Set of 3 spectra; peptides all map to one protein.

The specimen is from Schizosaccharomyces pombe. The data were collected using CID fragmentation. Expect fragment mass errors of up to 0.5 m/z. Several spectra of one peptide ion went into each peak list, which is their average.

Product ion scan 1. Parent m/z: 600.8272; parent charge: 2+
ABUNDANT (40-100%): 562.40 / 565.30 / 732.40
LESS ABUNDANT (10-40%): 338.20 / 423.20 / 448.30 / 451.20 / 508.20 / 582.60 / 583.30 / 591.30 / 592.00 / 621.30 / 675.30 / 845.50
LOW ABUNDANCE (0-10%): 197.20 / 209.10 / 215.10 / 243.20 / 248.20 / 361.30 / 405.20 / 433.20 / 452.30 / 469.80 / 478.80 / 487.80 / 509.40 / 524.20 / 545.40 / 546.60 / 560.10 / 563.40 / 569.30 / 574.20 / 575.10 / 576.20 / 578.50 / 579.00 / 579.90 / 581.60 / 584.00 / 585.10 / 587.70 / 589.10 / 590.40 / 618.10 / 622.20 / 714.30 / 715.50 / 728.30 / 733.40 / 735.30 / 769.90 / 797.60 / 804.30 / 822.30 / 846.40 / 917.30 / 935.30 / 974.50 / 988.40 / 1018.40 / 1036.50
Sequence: EPEIGLNSITK - 0.99
Peaks accounted for: b2-H2O (209.10), y2 (248.20), b3-H2O or y6^2 (338.20), y3 (361.30), y8^2 (423.20), y4 (448.30), b4-H2O (451.20), b4-H2O M+1 (452.30), y9^2 (487.80), b5-H2O (508.20), b5-H2O M+1 (509.40), y5 (562.40), y5 M+1 (563.40), precursor-H2O^2 (592.00), b6-H2O (621.30), b6-H2O M+1 (622.20), y6 (675.30), y7-NH3 (715.50), y7 (732.40), y7 M+1 (733.40), b7-H2O (735.30), y8 (845.50), y8 M+1 (846.40), y9 (974.50), b10-H2O (1036.50)

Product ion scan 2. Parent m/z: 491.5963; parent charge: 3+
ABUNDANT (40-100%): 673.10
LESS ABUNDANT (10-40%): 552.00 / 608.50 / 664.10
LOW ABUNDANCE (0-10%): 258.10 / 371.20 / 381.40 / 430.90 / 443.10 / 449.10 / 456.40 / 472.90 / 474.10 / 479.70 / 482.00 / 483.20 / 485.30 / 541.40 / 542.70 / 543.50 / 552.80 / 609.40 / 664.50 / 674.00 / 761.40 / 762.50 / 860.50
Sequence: GAEIEIVGYGSHLK - 0.99
Peaks accounted for: y7^2 (381.40), y8^2 (430.90), y13^3 (472.90), y10-H2O^2 (542.70), y10^2 (552.00), y11^2 (608.50), b13^2 or y12-H2O^2 (664.10), y12^2 (673.10), y7 (761.40), y7 M+1 (762.50), y8 (860.50)

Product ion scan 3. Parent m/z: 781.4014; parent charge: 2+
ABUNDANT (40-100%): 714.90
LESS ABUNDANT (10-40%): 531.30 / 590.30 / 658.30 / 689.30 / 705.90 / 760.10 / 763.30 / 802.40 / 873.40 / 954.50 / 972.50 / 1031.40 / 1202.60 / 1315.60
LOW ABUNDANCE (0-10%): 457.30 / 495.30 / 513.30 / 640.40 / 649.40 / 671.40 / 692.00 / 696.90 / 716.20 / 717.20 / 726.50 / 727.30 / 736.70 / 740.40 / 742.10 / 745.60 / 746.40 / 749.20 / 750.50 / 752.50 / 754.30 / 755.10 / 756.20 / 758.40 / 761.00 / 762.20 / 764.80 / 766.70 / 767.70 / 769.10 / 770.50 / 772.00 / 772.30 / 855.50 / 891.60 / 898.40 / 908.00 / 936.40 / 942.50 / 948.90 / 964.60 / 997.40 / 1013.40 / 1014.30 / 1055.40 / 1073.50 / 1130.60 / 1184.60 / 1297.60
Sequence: EGGSTVGTALVTELLD - 0.99
Peaks accounted for: b6-H2O (513.30), b6 (531.30), y5 (590.30), y6 or b8 (689.30), y7 (802.40), b10 or y8 (873.40), b11-H2O (954.50), b11 (972.50), y10 (1031.40), b12-H2O (1055.40), b12 (1073.50), y11 (1130.60), b13-H2O (1184.60), b13 (1202.60), b14-H2O (1297.60), b14 (1315.60)

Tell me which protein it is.
Elongation factor Tu, mitochondrial (tuf1, Q9Y700).

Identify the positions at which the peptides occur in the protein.
EPEIGLNSITK (223-233), GAEIEIVGYGSHLK (282-295), EGGSTVGTALVTELLD (424-439).

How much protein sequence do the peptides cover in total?
41 of 439 residues covered (9%).